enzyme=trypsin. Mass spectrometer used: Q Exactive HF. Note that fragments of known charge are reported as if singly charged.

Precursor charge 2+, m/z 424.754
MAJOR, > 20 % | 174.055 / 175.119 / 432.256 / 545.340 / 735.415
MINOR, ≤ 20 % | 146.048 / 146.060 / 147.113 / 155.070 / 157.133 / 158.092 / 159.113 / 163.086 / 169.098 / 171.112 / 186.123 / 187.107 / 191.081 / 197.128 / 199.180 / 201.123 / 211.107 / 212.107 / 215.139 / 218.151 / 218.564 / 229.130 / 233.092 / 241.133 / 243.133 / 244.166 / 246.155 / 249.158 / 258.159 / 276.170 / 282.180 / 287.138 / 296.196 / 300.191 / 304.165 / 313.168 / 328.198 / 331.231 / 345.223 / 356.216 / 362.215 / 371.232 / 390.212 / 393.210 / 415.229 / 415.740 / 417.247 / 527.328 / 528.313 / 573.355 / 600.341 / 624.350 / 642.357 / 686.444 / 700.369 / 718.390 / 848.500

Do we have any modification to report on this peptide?
Yes, the following: oxidation to kynurenine on W2.

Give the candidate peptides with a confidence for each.
LW(+3.99)ISVAR
Conf.: probable, 90%
Also possible: none in contention

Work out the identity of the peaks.
175.119 y1; 246.155 y2; 345.223 y3; 432.256 y4; 545.340 y5; 735.415 y6; 304.165 b2; 417.247 b3; 158.092 y1-NH3; 229.130 y2-NH3; 328.198 y3-NH3; 415.229 y4-NH3; 527.328 y5-H2O; 528.313 y5-NH3; 718.390 y6-NH3; 276.170 a2; 848.500 parent; 159.113 internal SV-CO; 169.098 internal SV-H2O; 171.112 internal VA; 187.107 internal SV; 201.123 internal IS; 282.180 internal ISV-H2O; 300.191 internal ISV

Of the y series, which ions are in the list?
y1, y2, y3, y4, y5 and y6.